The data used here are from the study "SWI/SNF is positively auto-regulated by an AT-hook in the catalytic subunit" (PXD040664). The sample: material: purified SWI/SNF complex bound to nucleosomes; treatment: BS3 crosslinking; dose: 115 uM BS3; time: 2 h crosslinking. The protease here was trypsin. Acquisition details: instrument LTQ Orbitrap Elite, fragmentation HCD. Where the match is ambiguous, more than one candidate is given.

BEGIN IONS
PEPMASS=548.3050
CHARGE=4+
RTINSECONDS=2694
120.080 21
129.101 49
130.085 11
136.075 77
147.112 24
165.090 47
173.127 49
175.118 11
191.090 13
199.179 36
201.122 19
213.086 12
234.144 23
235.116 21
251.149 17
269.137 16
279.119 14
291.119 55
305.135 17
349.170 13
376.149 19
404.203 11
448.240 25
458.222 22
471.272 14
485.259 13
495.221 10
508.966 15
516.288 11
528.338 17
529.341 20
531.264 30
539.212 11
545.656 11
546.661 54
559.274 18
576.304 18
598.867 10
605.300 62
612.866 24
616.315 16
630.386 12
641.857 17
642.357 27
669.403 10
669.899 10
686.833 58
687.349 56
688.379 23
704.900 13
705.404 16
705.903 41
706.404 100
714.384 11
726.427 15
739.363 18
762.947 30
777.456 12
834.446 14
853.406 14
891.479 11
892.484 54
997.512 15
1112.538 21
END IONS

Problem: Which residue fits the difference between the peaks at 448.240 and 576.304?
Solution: They sit 128.064 apart, and that matches glutamine (Q) (residue mass 128.059).

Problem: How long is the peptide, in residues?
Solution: 18 amino acid residues.

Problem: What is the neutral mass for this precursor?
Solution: Take the m/z, subtract 1.00728, multiply what remains by 4, and you get 2189.191 Da.

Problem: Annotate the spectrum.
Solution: y1 +K 147.112 | y2 +S 234.144 | y3 +D 349.170 | y4 +V 448.240 | y5 +Q 576.304 | y6 +Y 739.363 | y7 +N 853.406 | b2 +LH 251.149 | b10^2+ 612.866 | b11^2+ +I 669.403 | b12^2+ +N 726.427 | y1-18 129.101 | y1-17 130.085 | y5-17 559.274 | F immonium 120.080 | Y immonium 136.075 | b11^2+ isotope 669.899

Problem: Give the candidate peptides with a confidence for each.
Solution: {"LHKFLTKWGLINYQVDSK": 0.99}

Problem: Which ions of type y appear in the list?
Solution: y1, y2, y3, y4, y5, y6 and y7.